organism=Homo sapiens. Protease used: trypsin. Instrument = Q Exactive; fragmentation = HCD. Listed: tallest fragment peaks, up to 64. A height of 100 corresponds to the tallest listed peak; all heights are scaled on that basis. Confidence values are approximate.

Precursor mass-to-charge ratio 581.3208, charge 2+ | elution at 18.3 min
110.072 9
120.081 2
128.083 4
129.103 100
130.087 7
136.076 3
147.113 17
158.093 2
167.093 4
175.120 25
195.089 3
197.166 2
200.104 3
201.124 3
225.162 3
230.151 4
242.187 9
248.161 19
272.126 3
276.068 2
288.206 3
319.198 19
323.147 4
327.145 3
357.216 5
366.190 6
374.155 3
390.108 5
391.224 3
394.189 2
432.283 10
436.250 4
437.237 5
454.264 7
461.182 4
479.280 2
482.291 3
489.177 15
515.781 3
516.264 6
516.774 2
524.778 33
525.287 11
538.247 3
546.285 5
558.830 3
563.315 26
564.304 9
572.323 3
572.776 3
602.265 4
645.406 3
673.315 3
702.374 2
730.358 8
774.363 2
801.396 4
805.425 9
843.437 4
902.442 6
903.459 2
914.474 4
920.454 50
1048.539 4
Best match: LKDC[Carbamidomethyl]NVIATK, almost certain
Modifications: carbamidomethylation on C4
Chemical formula: C49H88N14O16S
Error: +4.0 ppm
Explained intensity: 63%
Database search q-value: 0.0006
Protein: Bridge-like lipid transfer protein family member 3B (BLTP3B, A0JNW5)
Ion assignments:
110.072 9 ?
120.081 2 ?
128.083 4 ?
129.103 100 y1-H2O
130.087 7 y1-NH3
136.076 3 ?
147.113 17 y1
158.093 2 ?
167.093 4 ?
175.120 25 ?
195.089 3 ?
197.166 2 ?
200.104 3 ?
201.124 3 ?
225.162 3 b2-NH3
230.151 4 y2-H2O
242.187 9 b2
248.161 19 y2
272.126 3 ?
276.068 2 ?
288.206 3 ?
319.198 19 y3
323.147 4 ?
327.145 3 ?
357.216 5 b3
366.190 6 ?
374.155 3 ?
390.108 5 int(DC[Carbamidomethyl]N)
391.224 3 ?
394.189 2 ?
432.283 10 y4
436.250 4 ?
437.237 5 ?
454.264 7 ?
461.182 4 ?
479.280 2 ?
482.291 3 ?
489.177 15 int(DC[Carbamidomethyl]NV)
515.781 3 ?
516.264 6 y9-NH3++
516.774 2 ?
524.778 33 y9++
525.287 11 ?
538.247 3 ?
546.285 5 ?
558.830 3 ?
563.315 26 ?
564.304 9 ?
572.323 3 ?
572.776 3 ?
602.265 4 ?
645.406 3 ?
673.315 3 ?
702.374 2 ?
730.358 8 b6
774.363 2 ?
801.396 4 ?
805.425 9 y7
843.437 4 b7
902.442 6 y8-H2O
903.459 2 ?
914.474 4 b8
920.454 50 y8
1048.539 4 y9